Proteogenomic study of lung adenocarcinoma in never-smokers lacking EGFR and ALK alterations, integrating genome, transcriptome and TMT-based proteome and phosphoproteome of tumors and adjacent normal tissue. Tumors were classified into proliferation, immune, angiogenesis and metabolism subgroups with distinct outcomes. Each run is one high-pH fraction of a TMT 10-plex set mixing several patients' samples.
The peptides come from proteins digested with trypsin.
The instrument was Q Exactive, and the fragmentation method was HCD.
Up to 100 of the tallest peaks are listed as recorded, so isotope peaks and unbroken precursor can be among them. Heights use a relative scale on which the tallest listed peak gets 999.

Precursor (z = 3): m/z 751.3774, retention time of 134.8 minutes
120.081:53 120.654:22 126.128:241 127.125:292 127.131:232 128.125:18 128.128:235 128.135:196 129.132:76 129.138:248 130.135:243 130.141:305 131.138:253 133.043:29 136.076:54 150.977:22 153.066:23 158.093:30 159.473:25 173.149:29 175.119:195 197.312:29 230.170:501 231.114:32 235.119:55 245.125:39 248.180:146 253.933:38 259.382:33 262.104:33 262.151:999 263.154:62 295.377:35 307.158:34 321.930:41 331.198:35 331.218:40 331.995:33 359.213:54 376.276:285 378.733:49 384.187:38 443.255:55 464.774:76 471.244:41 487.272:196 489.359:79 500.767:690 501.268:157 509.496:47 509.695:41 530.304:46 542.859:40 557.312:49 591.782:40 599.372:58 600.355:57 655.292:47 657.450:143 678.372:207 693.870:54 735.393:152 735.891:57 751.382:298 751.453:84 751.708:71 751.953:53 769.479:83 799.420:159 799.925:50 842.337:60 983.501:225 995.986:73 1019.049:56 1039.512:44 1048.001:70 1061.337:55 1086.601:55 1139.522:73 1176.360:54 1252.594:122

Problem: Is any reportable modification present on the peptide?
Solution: Yes: a TMT 6/10/11-plex tag on the N-terminus.

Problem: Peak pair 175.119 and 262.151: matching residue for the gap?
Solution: That is a gap of 87.032, so it matches serine (S) (residue mass 87.032).

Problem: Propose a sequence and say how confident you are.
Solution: {"[+229.1629]-EQIREDILENQFMDSR": 0.99}

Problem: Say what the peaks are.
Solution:
y2 262.151
b6 2+ 500.767
tag ion 230.170
reporter ion 130.141
p 3+ 751.382
reporter ion 127.125
reporter ion 131.138
reporter ion 129.138
reporter ion 130.135
reporter ion 126.128
reporter ion 128.128
reporter ion 127.131
b6-NH3 983.501
b9 2+ 678.372
reporter ion 128.135
b2 487.272
y1 175.119
b11 2+ 799.420
b6 2+ isotope 501.268
b10 2+ 735.393
y10 1252.594
reporter ion 129.132
y9 1139.522
b14 2+ 995.986
y2 isotope 263.154
b10 2+ isotope 735.891
b3 600.355
b5 2+ 443.255
b1 359.213
imm F 120.081
b11 2+ isotope 799.925
b7 2+ 557.312
b4 2+ 378.733
y5 655.292
b15 2+ 1039.512
int(EDIL) 471.244
a1 331.218
y2-NH3 245.125
y1-NH3 158.093
reporter ion 128.125

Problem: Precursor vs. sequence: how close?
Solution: Compared with the calculated m/z (751.3775), the error amounts to -0.1 ppm.

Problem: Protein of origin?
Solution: Glutathione S-transferase Mu 2 (GSTM2, P28161), residues 93 to 108.

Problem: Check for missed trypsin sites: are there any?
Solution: Cleavage did not occur after R4; the total is 1.